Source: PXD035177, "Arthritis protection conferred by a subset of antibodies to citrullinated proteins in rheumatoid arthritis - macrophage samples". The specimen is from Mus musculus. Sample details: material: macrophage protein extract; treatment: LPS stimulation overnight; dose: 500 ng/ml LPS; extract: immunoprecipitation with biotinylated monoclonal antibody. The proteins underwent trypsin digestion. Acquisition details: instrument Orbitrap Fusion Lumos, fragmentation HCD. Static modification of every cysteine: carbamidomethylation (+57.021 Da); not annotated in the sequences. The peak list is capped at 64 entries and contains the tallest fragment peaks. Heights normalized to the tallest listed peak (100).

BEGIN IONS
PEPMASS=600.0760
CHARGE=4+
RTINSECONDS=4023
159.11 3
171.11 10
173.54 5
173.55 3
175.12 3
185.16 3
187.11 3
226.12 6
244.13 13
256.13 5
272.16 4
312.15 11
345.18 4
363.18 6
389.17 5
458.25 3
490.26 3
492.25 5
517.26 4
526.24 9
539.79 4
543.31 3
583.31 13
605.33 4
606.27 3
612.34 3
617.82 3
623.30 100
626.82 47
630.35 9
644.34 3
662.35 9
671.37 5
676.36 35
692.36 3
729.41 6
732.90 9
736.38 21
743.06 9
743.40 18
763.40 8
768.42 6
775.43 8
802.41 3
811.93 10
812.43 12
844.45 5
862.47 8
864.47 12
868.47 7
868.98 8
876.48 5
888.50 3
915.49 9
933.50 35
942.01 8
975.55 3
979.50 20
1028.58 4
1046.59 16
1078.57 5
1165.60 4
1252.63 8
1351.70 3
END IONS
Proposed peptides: {"AVTDKFLSAIVSSVDKIPYGMR": "very strong"}
Mods: none
Molecular formula: C108H177N27O32S
Calculated mass: 2396.2774 Da
Share of listed intensity explained: 87%
Backbone bonds with an ion: 18 of 21
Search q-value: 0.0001
Neutral mass: 2396.275 Da
Identified fragments: 175.12 = y1, 363.18 = y3, 526.24 = y4, 623.30 = y5, 312.15 = y5++, 736.38 = y6, 864.47 = y7, 979.50 = y8, 490.26 = y8++, 1078.57 = y9, 539.79 = y9++, 1165.60 = y10, 583.31 = y10++, 1252.63 = y11, 626.82 = y11++, 1351.70 = y12, 676.36 = y12++, 732.90 = y13++, 768.42 = y14++, 811.93 = y15++, 868.47 = y16++, 942.01 = y17++, 743.06 = y20+++, 171.11 = b2, 272.16 = b3, 662.35 = b6, 775.43 = b7, 862.47 = b8, 933.50 = b9, 1046.59 = b10, 606.27 = y5-NH3, 617.82 = y11-H2O++, 644.34 = b6-H2O, 844.45 = b8-H2O, 915.49 = b9-H2O, 458.25 = b9-H2O++, 1028.58 = b10-H2O, 159.11 = int VS-CO, 187.11 = int VS, 244.13 = int DK, 345.18 = int TDK, 389.17 = int SSVD, 492.25 = int TDKF, 743.40 = y20+++ isotope, 812.43 = y15++ isotope, 868.98 = y16++ isotope